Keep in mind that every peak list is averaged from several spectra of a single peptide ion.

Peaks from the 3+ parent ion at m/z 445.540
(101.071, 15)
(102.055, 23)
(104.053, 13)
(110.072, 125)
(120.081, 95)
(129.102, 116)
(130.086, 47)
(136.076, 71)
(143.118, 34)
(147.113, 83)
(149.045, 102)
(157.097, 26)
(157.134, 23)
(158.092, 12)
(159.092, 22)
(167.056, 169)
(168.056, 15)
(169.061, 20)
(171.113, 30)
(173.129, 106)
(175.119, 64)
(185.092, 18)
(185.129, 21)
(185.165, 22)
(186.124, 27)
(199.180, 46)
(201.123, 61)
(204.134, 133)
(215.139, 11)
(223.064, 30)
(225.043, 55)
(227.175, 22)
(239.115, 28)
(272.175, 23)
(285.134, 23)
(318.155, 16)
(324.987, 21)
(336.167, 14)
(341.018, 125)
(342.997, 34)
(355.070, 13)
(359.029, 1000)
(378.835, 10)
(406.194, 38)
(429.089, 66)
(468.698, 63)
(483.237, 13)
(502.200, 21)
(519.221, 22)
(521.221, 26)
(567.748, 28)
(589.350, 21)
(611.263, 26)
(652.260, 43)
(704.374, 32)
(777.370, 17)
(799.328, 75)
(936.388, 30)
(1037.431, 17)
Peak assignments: 147.113 is y1 +K, 204.134 is y2 +G, 406.194 is y4 +SD, 521.221 is y5 +D, 652.260 is y6 +M, 799.328 is y7 +F, 936.388 is y8 +H, 468.698 is y8^2, 1037.431 is y9 +T, 519.221 is y9^2, 567.748 is y10^2 +P, 378.835 is y10^3, 611.263 is y11^2 +S, 201.123 is b2 +IS, 129.102 is y1-H2O, 130.086 is y1-NH3, 186.124 is y2-H2O, 173.129 is a2, 318.155 is PTH-H2O internal, 336.167 is PTH internal, 483.237 is PTHF internal, 104.053 is M immonium, 110.072 is H immonium, 120.081 is F immonium
Top candidate: ISPTHFMDSDGK
How sure: 99%
Not ruled out: none
Intensity explained: 35%; Residues the ladder does not order: S9-D10

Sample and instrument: Origin (species): Escherichia coli. Peptide fragmentation: HCD.